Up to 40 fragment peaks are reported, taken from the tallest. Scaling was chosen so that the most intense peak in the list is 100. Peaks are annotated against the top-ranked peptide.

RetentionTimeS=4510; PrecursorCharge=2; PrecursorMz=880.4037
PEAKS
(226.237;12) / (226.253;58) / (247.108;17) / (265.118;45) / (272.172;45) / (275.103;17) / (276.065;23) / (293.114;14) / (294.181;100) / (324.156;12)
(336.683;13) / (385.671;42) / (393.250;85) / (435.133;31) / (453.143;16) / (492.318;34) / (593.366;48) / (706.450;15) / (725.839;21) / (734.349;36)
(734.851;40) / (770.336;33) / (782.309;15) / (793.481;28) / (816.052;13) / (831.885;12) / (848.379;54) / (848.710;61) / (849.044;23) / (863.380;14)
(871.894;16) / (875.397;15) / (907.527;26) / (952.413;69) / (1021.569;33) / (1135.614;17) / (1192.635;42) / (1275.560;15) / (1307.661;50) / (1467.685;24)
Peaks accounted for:
294.181 → y(2)
393.250 → y(3)
492.318 → y(4)
593.366 → y(5)
706.450 → y(6)
793.481 → y(7)
907.527 → y(8)
1021.569 → y(9)
1135.614 → y(10)
1192.635 → y(11)
1307.661 → y(12)
1467.685 → y(13)
734.349 → y(13)^2
293.114 → b(2)
453.143 → b(3)
725.839 → y(13)-17^2
275.103 → b(2)-18
435.133 → b(3)-18
265.118 → a(2)
871.894 → p-17^2
276.065 → int(C[Carbamidomethyl]D)
734.851 → y(13)^2 iso1
Candidate: EYC[Carbamidomethyl]DGNNNSLTVVFK [99%]
Chemical formula: C75H114N20O27S; Calculated monoisotopic mass: 1758.7883 Da; Bond coverage: 12 of 14; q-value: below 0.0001; Observed mass: 1758.793 Da; Order not shown by the fragments: E1-Y2, F14-K15

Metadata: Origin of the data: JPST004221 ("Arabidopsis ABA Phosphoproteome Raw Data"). Taxon: Arabidopsis thaliana. Conditions of this sample: strain: Col-0; genotype: wild type; material: root; treatment: abscisic acid (ABA); dose: 50 µM; time: 0 min; extract: phosphopeptide enrichment (HAMMOC). Proteins were digested with trypsin. How were the spectra acquired? On Q Exactive, using HCD.